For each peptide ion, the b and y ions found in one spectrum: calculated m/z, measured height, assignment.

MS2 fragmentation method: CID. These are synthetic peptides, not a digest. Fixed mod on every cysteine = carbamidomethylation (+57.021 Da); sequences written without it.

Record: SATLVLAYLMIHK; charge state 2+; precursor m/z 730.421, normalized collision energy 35
260.124	6	b3+
284.172	11	y2+
373.208	10	b4+
397.256	14	y3+
438.244	2	y7++
472.277	18	b5+
528.296	37	y4+
544.320	6	y9++
585.361	11	b6+
600.862	13	y10++
641.380	27	y5+
651.386	29	y11++
656.398	11	b7+
657.368	10	b12++
686.905	9	y12++
804.444	57	y6+
819.461	12	b8+
875.481	72	y7+
932.545	19	b9+
988.565	100	y8+
1063.586	11	b10+
1087.633	34	y9+
1176.670	8	b11+
1200.717	6	y10+
1301.765	2	y11+
1313.729	19	b12+

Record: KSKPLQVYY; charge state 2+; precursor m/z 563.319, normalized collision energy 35
182.081	8	y1+
216.134	10	b2+
277.687	1	b5++
341.716	2	b6++
344.229	20	b3+
345.145	77	y2+
391.250	9	b7++
444.213	6	y3+
455.755	7	y7++
472.782	100	b8++
499.271	1	y8++
554.366	39	b5+
572.271	2	y4+
682.425	32	b6+
685.356	1	y5+
781.493	98	b7+
782.408	52	y6+
910.503	7	y7+
944.556	18	b8+
997.535	38	y8+

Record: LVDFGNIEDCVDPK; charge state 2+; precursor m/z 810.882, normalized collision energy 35
244.166	29	y2+
328.187	25	b3+
359.193	22	y3+
431.684	4	y7++
458.261	12	y4+
475.255	13	b4+
488.226	20	y8++
532.277	12	b5+
545.248	11	y9++
573.758	5	y10++
618.292	28	y5+
646.320	22	b6+
647.293	31	y11++
704.806	43	y12++
733.319	42	y6+
754.340	20	y13++
759.404	39	b7+
862.361	100	y7+
888.446	14	b8+
975.445	40	y8+
1003.473	16	b9+
1089.488	20	y9+
1146.510	53	y10+
1163.504	8	b10+
1262.572	28	b11+
1293.578	34	y11+
1377.599	85	b12+
1408.605	39	y12+
1474.652	9	b13+
1507.673	1	y13+

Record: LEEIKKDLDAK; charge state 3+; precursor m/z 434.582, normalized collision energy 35
147.113	6	y1+
167.092	1	y3++
218.150	100	y2+
223.634	1	y4++
243.134	44	b2+
281.148	1	y5++
307.181	1	b5++
333.177	3	y3+
371.229	3	b6++
372.177	14	b3+
409.243	6	y7++
428.742	1	b7++
446.261	8	y4+
485.261	7	b4+
485.284	7	b8++
530.306	74	y9++
561.288	12	y5+
578.316	3	b10++
594.827	68	y10++
613.356	1	b5+
689.383	7	y6+
741.451	1	b6+
817.478	2	y7+
856.477	1	b7+
930.562	1	y8+
969.562	1	b8+
1084.589	1	b9+

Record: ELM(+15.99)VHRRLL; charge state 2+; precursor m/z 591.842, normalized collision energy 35
243.134	2	b2+
245.186	1	y2+
279.198	1	y4++
347.727	3	y5++
390.169	4	b3+
391.703	2	b6++
397.261	13	y6++
401.287	15	y3+
469.753	29	b7++
470.779	11	y7++
489.238	16	b4+
526.295	22	b8++
527.321	100	y8++
557.388	6	y4+
626.297	3	b5+
694.447	3	y5+
782.398	4	b6+
793.516	1	y6+
938.499	1	b7+
940.551	1	y7+
1051.583	1	b8+
1053.635	1	y8+

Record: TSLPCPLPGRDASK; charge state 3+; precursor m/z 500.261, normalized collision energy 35
147.113	1	y1+
153.095	1	y3++
189.087	16	b2+
210.608	1	y4++
234.145	1	y2+
288.659	1	y5++
302.171	13	b3+
305.182	3	y3+
317.169	1	y6++
399.224	1	b4+
420.209	1	y4+
422.238	1	y8++
470.764	8	y9++
540.287	1	b10++
559.254	2	b5+
633.319	1	b12++
633.331	1	y6+
655.848	96	y12++
656.307	100	b6+
676.835	2	b13++
699.364	23	y13++
730.384	5	y7+
769.391	1	b7+
843.468	1	y8+
866.444	1	b8+
923.466	1	b9+
940.521	4	y9+
1079.567	1	b10+
1100.552	1	y10+

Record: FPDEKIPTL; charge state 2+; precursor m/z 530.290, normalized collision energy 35
233.150	3	y2+
245.128	7	b2+
286.194	1	y5++
309.150	1	b5++
330.202	19	y3+
360.155	4	b3+
365.692	1	b6++
408.229	2	y7++
414.219	2	b7++
443.286	4	y4+
456.755	100	y8++
464.742	16	b8++
489.198	2	b4+
571.381	4	y5+
617.293	4	b5+
700.424	6	y6+
730.377	18	b6+
815.451	22	y7+
827.430	2	b7+
912.504	5	y8+
928.477	3	b8+

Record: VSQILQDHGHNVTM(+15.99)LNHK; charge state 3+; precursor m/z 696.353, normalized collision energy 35
199.611	1	y3++
256.153	1	y4++
284.172	2	y2+
315.166	13	b3+
380.195	3	y6++
398.215	6	y3+
428.250	12	b4+
461.243	3	b8++
486.750	9	y8++
511.299	4	y4+
541.334	10	b5+
555.280	8	y9++
558.283	14	b10++
583.790	4	y10++
615.305	22	b11++
652.320	51	y11++
664.839	46	b12++
669.393	75	b6+
709.833	12	y12++
715.363	3	b13++
759.382	21	y6+
773.863	13	y13++
784.420	6	b7+
788.880	5	b14++
830.405	100	y14++
845.422	5	b15++
858.450	11	y7+
886.947	92	y15++
902.444	14	b16++
921.479	19	b8+
950.976	14	y16++
972.493	9	y8+
978.500	5	b9+
994.492	33	y17++
1109.552	2	y9+
1115.559	5	b10+
1166.573	2	y10+
1229.602	1	b11+
1303.632	1	y11+
1328.671	1	b12+

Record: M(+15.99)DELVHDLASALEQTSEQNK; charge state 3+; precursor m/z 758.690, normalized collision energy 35
261.156	9	y2+
263.070	1	b2+
353.672	1	y6++
371.165	6	b6++
389.214	9	y3+
392.112	2	b3+
417.701	3	y7++
428.679	2	b7++
482.223	3	y8++
485.221	2	b8++
505.196	2	b4+
518.257	19	y4+
520.740	13	b9++
538.765	5	y9++
564.255	8	b10++
574.283	3	y10++
599.774	36	b11++
604.265	2	b5+
605.289	43	y5+
617.799	2	y11++
653.318	7	y12++
656.316	46	b12++
706.337	37	y6+
709.860	3	y13++
720.837	69	b13++
741.324	36	b6+
784.867	31	b14++
834.395	26	y7+
835.391	100	b15++
835.903	100	y15++
856.351	4	b7+
878.907	15	b16++
885.437	2	y16++
943.428	32	b17++
963.438	32	y8+
969.435	5	b8+
1006.500	2	y18++
1007.457	47	b18++
1040.472	11	b9+
1064.479	51	b19++
1076.522	8	y9+
1127.504	6	b10+
1147.559	1	y10+
1198.541	13	b11+
1234.591	2	y11+
1305.628	1	y12+
1311.625	9	b12+
1440.667	5	b13+
1568.726	1	b14+
1669.774	1	b15+
1670.798	1	y15+
1769.866	1	y16+

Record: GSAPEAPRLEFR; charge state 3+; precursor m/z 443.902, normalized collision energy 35
145.061	3	b2+
175.119	1	y1+
216.098	4	b3+
226.119	1	y3++
282.661	1	y4++
313.151	1	b4+
322.187	3	y2+
360.711	1	y5++
383.696	1	b8++
409.238	3	y6++
444.756	1	y7++
451.230	1	y3+
504.759	1	b10++
509.277	4	y8++
513.230	1	b6+
557.804	100	y9++
564.314	1	y4+
593.322	41	y10++
610.283	1	b7+
720.415	1	y5+